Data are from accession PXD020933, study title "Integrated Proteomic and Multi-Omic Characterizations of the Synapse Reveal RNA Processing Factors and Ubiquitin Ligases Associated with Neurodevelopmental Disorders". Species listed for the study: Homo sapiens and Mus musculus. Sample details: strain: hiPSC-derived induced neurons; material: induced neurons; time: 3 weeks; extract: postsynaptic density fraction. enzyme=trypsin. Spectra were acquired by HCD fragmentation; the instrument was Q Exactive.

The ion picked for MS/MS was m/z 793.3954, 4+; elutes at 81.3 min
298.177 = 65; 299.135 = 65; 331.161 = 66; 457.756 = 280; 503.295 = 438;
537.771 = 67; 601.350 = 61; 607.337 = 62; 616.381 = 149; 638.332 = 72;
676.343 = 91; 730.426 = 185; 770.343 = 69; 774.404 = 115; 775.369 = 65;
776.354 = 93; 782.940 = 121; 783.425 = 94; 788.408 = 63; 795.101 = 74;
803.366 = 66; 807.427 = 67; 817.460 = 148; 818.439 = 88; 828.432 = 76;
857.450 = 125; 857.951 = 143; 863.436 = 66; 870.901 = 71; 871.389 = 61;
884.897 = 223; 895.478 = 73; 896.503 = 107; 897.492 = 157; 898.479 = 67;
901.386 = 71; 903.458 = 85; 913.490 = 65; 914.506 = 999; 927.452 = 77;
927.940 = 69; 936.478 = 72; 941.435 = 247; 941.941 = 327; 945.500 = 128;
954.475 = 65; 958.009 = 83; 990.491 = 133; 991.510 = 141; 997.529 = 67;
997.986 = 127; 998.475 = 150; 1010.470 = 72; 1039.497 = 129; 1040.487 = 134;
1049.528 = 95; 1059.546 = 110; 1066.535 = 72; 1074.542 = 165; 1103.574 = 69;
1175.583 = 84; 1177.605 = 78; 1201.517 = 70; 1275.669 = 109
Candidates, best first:
#1 SKDYEFMWNPHLGYILTC[+57.0215]PSNLGTGLR at M+1 - fairly high
Formula: C143H213N37O41S2
Neutral mass: 3169.552 Da (M+1 peak)
Order not shown by the fragments: S1-D3, Y4-F6, W8-N9, H11-G13, G23-R27
Peak identities: {"internal-PSN": 299.135, "b3": 331.161, "y9²⁺": 457.756, "y5": 503.295, "y10²⁺": 537.771, "y6": 616.381, "y7": 730.426, "b6": 770.343, "y14-NH3²⁺": 774.404, "b13²⁺": 803.366, "y8": 817.460, "b14²⁺": 884.897, "y9-H2O": 896.503, "y9-NH3": 897.492, "b7": 901.386, "y9": 914.506, "y17²⁺": 936.478, "b15²⁺": 941.435, "b15²⁺+i": 941.941, "b16²⁺": 997.986, "b17-H2O²⁺": 1039.497, "y10": 1074.542, "y11": 1175.583, "b9": 1201.517}